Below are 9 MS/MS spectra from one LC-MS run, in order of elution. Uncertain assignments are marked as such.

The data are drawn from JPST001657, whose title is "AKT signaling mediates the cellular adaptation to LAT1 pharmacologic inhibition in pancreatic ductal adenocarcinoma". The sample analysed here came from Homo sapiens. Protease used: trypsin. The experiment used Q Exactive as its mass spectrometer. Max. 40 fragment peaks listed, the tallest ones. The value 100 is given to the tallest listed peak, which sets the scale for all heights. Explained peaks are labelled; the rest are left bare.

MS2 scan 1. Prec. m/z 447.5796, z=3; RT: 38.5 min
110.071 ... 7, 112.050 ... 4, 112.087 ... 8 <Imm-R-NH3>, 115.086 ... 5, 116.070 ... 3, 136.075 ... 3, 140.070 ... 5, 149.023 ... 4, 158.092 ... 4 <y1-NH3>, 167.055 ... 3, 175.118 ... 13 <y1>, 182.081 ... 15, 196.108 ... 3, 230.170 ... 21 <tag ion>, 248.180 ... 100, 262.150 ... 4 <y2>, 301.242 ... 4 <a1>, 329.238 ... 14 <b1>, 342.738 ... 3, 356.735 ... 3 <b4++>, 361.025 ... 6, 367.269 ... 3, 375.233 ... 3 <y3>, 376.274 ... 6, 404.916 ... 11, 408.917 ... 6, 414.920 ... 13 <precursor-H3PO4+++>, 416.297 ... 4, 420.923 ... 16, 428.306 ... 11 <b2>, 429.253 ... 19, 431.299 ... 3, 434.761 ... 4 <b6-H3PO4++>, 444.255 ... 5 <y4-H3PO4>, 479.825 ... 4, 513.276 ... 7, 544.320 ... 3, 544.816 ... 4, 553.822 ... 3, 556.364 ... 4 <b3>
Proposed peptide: [+229.1629]-VVQRSS[+79.9663]LSR
How sure: good
Alternatives: [+229.1629]-VVQRS[+79.9663]SLSR, speculative
Same sequence; the site is what is uncertain.

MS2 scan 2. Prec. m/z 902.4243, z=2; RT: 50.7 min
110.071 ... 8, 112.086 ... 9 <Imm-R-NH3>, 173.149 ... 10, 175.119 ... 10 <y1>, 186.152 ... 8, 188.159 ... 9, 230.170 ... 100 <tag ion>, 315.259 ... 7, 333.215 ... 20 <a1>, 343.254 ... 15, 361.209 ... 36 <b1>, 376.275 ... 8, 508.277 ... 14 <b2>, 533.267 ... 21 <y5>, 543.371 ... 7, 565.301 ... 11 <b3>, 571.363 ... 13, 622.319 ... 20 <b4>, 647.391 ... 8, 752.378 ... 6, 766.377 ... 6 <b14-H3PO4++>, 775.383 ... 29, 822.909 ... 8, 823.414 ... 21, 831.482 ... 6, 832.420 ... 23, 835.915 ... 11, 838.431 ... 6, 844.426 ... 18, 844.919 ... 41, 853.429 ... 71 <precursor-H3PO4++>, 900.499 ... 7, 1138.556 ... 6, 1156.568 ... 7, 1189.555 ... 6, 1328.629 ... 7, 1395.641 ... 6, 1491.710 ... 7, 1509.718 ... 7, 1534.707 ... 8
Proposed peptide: [+229.1629]-MFGGPGTAS[+79.9663]RPSSSR
How sure: tentative
Alternatives: [+229.1629]-MFGGPGT[+79.9663]ASRPSSSR, speculative
Same sequence; the site is what is uncertain.

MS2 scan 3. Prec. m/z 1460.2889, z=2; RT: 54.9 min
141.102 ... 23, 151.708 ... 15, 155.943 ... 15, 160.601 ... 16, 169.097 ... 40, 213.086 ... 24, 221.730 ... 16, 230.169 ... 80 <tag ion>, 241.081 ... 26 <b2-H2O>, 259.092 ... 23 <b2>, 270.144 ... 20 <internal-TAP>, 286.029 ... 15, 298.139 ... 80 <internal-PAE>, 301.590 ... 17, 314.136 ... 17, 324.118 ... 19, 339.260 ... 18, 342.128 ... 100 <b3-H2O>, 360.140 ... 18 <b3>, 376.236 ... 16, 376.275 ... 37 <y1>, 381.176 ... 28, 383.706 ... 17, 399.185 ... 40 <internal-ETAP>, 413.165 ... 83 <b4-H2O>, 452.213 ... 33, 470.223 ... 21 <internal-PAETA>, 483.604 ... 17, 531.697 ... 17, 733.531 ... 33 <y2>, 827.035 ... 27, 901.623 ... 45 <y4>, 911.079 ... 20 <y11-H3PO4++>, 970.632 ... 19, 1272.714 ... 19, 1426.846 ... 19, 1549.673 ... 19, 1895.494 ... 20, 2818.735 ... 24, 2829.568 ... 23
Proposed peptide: [+42.0106]-SETAPAETATPAPVEK[+229.1629]S[+79.9663]PAK[+229.1629]K[+229.1629]
How sure: good

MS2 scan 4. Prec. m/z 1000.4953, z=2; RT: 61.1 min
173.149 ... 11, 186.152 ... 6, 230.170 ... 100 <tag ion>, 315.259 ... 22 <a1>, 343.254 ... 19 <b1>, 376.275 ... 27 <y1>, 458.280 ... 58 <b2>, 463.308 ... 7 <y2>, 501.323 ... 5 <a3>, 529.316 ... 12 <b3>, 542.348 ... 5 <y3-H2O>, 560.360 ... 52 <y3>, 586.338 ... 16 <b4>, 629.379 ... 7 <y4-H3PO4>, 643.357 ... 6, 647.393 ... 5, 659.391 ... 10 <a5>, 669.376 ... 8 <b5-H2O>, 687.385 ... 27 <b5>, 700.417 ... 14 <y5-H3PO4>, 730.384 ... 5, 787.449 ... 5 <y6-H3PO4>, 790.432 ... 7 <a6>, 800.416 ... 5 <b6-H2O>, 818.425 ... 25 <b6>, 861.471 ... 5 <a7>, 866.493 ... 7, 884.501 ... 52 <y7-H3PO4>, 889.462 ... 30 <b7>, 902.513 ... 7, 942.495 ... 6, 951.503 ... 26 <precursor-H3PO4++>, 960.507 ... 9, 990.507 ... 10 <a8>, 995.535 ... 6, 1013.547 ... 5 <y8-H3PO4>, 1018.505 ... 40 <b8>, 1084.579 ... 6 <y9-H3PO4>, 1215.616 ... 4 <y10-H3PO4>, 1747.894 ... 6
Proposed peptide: [+229.1629]-IDAGTMAEPSAS[+79.9663]PSK[+229.1629]
How sure: fair
Alternatives: [+229.1629]-IDAGTMAEPS[+79.9663]ASPSK[+229.1629], speculative
Same sequence; the site is what is uncertain.

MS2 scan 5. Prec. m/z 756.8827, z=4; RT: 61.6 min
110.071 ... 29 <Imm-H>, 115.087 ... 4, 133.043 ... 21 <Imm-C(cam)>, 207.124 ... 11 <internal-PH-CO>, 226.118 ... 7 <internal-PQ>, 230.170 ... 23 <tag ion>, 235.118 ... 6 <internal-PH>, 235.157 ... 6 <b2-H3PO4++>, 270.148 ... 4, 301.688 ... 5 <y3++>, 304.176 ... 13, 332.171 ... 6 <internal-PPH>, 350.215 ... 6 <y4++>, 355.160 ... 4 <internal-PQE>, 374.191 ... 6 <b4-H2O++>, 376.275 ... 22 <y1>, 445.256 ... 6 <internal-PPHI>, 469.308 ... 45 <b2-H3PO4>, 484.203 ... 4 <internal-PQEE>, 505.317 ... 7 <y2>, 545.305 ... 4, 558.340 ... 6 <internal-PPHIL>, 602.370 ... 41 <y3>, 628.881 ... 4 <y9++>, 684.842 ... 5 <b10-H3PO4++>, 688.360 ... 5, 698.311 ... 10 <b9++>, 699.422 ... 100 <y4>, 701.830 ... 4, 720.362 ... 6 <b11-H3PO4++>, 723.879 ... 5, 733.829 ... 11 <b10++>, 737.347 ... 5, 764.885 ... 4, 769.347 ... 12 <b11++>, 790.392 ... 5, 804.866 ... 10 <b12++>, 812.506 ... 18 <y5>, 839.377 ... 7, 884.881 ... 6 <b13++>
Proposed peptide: [+229.1629]-RT[+79.9663]PTM[+15.9949]PQEEAAAC[+57.0215]PPHILPPEK[+229.1629]
How sure: firm

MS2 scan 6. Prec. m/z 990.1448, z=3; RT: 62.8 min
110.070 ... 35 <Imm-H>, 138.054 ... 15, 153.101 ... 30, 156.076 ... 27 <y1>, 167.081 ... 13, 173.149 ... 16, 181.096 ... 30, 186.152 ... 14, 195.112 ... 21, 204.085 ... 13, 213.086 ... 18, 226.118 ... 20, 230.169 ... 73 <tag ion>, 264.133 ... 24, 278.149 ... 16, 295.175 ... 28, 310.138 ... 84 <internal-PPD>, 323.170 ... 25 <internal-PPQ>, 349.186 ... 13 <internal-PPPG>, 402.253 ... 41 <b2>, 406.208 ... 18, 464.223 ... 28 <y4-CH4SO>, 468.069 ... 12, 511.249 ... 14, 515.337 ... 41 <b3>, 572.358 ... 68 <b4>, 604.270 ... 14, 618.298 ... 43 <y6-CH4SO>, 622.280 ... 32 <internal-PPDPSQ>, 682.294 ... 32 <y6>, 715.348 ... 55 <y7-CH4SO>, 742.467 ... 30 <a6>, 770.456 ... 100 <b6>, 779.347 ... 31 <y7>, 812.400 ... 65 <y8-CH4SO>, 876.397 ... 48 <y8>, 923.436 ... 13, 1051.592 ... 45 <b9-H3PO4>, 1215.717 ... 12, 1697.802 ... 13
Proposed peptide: [+229.1629]-ATLGPTPTT[+79.9663]PPQPPDPSQPPPGPM[+15.9949]QH
How sure: tentative
Alternatives: [+229.1629]-ATLGPTPT[+79.9663]TPPQPPDPSQPPPGPM[+15.9949]QH, speculative; [+229.1629]-ATLGPTPTTPPQPPDPS[+79.9663]QPPPGPM[+15.9949]QH, speculative
Same sequence; the site is what is uncertain.

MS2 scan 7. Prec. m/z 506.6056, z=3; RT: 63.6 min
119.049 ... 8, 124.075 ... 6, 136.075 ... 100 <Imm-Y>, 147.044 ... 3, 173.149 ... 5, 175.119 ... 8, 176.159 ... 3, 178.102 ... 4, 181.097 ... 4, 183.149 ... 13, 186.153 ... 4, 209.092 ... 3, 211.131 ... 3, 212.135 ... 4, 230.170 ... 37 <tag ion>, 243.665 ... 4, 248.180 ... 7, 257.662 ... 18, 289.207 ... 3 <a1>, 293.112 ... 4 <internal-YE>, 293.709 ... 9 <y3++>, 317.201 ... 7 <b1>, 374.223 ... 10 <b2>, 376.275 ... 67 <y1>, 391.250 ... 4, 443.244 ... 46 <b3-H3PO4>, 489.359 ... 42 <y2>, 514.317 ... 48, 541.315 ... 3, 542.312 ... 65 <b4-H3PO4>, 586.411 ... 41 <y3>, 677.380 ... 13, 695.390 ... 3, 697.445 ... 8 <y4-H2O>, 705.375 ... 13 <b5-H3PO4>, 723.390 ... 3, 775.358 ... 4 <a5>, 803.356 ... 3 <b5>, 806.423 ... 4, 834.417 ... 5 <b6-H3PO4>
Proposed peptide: [+229.1629]-SGS[+79.9663]VYEPLK[+229.1629]
How sure: firm

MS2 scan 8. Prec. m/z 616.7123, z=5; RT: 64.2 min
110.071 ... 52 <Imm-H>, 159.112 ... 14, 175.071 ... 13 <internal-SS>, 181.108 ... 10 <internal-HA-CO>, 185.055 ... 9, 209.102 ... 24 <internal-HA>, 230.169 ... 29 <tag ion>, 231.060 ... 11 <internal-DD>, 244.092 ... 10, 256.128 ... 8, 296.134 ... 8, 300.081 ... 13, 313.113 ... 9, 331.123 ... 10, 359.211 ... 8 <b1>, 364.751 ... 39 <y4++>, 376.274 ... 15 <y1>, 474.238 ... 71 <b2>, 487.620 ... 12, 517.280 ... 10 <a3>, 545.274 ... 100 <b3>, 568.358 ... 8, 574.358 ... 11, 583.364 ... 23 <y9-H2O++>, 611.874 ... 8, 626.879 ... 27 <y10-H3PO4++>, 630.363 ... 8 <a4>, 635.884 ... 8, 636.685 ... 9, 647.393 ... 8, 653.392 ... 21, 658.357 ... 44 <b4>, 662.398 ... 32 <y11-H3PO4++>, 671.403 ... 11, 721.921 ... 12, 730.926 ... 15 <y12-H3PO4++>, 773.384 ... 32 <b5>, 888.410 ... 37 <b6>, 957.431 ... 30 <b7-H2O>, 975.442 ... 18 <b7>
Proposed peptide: [+229.1629]-EDALDDSVSSSSVHAS[+79.9663]PLASSPVRK[+229.1629]
How sure: tentative
Alternatives: [+229.1629]-EDALDDSVSSSSVHASPLASS[+79.9663]PVRK[+229.1629], speculative; [+229.1629]-EDALDDSVSSSSVHASPLAS[+79.9663]SPVRK[+229.1629], speculative
Same sequence; the site is what is uncertain.

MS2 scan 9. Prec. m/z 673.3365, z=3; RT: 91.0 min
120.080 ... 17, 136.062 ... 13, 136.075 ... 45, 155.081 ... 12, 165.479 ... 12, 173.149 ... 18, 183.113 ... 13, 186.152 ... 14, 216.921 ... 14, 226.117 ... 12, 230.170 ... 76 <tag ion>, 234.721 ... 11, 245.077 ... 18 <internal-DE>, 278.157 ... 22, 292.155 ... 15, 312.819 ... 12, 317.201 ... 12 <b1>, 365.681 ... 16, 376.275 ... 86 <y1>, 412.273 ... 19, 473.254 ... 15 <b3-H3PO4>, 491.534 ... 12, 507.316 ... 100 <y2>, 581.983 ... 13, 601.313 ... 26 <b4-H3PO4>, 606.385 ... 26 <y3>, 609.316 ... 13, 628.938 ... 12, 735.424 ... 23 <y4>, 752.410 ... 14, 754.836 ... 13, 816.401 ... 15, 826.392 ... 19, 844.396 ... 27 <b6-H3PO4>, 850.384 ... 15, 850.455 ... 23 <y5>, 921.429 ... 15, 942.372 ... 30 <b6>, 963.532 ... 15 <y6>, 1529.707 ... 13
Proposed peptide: [+229.1629]-SSS[+79.9663]QENLLDEVMK[+229.1629]
How sure: tentative
Alternatives: [+229.1629]-SS[+79.9663]SQENLLDEVMK[+229.1629], tentative
Same sequence; the site is what is uncertain.